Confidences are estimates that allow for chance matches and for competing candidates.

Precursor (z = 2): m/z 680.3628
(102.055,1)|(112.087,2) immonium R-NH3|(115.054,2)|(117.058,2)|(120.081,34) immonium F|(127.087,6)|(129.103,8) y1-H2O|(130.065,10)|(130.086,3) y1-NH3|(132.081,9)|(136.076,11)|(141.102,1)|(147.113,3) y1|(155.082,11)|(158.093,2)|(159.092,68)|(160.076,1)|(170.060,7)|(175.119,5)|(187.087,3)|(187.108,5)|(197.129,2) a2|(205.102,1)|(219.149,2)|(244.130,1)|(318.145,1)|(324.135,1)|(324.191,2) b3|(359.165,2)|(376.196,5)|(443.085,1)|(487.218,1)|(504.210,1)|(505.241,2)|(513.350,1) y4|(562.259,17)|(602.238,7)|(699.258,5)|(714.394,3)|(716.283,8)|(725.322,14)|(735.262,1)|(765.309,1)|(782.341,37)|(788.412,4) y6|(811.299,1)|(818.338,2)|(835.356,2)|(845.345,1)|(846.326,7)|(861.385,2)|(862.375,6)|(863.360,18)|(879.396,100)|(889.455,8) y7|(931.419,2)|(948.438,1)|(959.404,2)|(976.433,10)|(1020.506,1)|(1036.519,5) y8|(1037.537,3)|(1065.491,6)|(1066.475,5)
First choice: [Gln->pyro-Glu]-QIVFTC[Carbamidomethyl]DRPIK (fairly confident)
Mods: cyclisation to pyroglutamate on the N-terminus and carbamidomethylation on C6; Formula: C61H98N16O17S; Calculated mass: 1358.7017 Da; Precursor mass error: +6.9 ppm; Matched intensity: 15%; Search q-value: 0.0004; Precursor neutral mass: 1358.711 Da; Residues the ladder does not order: Q1-V3, C6-D7, R8-I10
Likely co-fragmented peptide: KDENDNFIWPGYGENSR/3 at m/z 680.98, with y1 175.119; b2 244.130; y3 376.196; b4 487.218; y5 562.259; b5 602.238; b6 716.283; y6 725.322; y7 782.341; y8 879.396; b8 976.433

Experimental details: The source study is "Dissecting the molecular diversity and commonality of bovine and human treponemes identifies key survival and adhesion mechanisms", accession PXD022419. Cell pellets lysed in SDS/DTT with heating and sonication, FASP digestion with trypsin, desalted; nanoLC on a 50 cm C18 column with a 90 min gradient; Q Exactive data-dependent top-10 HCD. The peptides result from digestion with trypsin. Note that the instrument was Q Exactive.